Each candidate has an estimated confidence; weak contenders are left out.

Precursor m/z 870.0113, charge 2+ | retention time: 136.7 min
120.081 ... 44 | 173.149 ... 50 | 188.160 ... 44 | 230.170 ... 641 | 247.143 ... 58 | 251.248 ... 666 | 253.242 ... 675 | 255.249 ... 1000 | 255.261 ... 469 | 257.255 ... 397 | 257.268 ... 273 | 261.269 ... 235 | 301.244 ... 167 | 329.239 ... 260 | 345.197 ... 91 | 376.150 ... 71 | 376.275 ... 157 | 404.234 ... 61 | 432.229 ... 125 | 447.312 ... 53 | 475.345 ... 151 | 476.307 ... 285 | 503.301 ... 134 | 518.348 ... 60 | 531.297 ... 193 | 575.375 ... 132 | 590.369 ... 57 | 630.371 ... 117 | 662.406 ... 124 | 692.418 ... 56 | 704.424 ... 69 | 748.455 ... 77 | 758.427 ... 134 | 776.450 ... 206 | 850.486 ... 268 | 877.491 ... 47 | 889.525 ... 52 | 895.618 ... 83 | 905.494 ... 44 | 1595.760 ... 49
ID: (+229.16)-VFVSNIPYDVK(+229.16)
Match confidence: 0.99
Chemical formula: C77[13C]8H133N15[15N]2O21
Monoisotopic mass: 1738.0071 Da
Mass error: +0.5 ppm
Explained intensity: 34%
Cleavages seen: 9 of 10
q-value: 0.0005
Protein: Heterogeneous nuclear ribonucleoprotein M (A0A3Q2DFE2)
Protein positions: 62-72
Neutral mass: 1738.008 Da
Annotated peaks: 376.275 y_1, 475.345 y_2, 590.369 y_3, 850.486 y_5, 329.239 b_1, 476.307 b_2, 575.375 b_3, 662.406 b_4, 776.450 b_5, 301.244 a_1, 748.455 a_5, 376.150 int. PYD, 120.081 imm. F, 230.170 whole tag

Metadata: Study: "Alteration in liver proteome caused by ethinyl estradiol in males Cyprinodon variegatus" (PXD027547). Organism: Cyprinodon variegatus. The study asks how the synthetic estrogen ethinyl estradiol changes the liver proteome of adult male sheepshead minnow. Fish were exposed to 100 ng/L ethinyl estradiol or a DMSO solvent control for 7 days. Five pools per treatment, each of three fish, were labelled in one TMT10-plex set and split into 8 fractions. Enzymatic digestion was performed using trypsin. Run on LTQ Orbitrap Elite.